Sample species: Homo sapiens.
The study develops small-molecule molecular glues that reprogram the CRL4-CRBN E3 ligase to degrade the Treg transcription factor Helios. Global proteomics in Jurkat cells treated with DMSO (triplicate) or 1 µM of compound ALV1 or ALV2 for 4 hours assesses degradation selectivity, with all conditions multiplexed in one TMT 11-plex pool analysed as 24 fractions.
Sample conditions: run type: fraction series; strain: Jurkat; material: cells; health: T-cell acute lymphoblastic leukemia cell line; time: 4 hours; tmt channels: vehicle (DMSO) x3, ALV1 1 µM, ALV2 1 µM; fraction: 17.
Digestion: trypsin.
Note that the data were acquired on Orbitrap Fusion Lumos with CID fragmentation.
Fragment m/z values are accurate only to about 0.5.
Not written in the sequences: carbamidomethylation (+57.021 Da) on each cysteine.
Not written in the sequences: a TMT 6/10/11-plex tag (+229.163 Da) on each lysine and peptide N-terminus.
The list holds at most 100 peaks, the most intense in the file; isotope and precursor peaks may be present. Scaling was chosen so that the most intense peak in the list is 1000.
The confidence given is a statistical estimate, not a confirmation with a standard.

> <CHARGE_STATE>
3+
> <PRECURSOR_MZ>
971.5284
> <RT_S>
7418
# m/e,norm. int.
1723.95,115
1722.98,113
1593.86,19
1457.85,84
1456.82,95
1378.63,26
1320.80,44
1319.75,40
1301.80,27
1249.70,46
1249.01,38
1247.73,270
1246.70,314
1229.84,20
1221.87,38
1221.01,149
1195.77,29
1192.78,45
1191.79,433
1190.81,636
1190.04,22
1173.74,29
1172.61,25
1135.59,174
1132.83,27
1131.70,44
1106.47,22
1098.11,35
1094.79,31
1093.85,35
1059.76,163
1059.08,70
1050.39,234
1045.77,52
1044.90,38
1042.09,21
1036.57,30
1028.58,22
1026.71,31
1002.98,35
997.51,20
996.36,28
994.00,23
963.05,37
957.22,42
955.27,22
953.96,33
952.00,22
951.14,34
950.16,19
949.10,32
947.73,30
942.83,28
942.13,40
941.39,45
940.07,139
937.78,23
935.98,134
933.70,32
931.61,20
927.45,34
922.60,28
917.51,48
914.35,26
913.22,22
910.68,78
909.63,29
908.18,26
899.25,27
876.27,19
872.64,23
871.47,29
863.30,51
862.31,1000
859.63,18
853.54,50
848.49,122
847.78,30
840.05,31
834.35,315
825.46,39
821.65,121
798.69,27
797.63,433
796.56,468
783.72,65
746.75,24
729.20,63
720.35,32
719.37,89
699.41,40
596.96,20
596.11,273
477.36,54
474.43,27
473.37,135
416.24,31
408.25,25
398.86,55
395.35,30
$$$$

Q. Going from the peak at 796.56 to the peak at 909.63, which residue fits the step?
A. The peaks are 113.07 apart, matching leucine or isoleucine (L/I) with residue mass 113.08.

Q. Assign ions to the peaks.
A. 473.37 -> y(2), 699.41 -> y(4), 796.56 -> y(5), 909.63 -> y(6), 1190.81 -> y(9), 596.11 -> y(9) 2+, 1319.75 -> y(10), 834.35 -> y(13) 2+, 416.24 -> b(2), 719.37 -> b(5), 917.51 -> b(7), 1131.70 -> b(9), 1246.70 -> b(10), 1593.86 -> b(13), 1722.98 -> b(14), 862.31 -> b(14) 2+, 910.68 -> b(15) 2+, 1059.08 -> b(18) 2+, 1221.01 -> b(21) 2+, 1173.74 -> y(9)-NH3, 1301.80 -> y(10)-H2O, 1050.39 -> b(18)-H2O 2+, 1456.82 -> y(11) or b(12), 474.43 -> y(2) M+1, 720.35 -> b(5) M+1, 1132.83 -> b(9) M+1, 1191.79 -> y(9) M+1, 1247.73 -> b(10) M+1, 1723.95 -> b(14) M+1

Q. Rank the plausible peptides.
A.
1. ADTTTPTTIDPIHEPPSLPPEPK: 99%